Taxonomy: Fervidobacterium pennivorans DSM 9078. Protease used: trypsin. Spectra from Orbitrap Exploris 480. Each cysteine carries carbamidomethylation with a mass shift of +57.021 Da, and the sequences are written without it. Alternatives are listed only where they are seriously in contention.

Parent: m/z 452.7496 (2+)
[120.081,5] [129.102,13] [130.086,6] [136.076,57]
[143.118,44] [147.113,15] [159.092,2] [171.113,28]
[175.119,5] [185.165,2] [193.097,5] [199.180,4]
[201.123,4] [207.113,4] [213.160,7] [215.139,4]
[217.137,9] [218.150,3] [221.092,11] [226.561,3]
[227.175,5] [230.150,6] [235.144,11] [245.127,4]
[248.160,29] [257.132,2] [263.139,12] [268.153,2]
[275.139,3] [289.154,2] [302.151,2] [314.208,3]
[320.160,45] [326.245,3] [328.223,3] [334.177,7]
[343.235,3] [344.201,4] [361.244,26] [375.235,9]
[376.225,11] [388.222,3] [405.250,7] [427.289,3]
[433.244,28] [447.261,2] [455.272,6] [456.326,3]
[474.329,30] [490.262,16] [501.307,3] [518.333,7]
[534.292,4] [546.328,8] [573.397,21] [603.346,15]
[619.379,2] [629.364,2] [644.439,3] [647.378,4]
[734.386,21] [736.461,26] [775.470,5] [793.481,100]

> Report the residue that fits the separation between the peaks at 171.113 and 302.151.
The spacing of 131.038 matches methionine (M), whose residue mass is 131.040.

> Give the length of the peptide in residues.
The peptide is 8 residues long.

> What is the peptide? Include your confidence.
1. GIMIDISR: 0.99

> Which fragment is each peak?
a2	143.118
b2	171.113
y1	175.119
y2-NH3	245.127
b3	302.151
y3	375.235
y4	490.262
y5	603.346
y6	734.386

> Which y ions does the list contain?
y1, y3, y4, y5 and y6.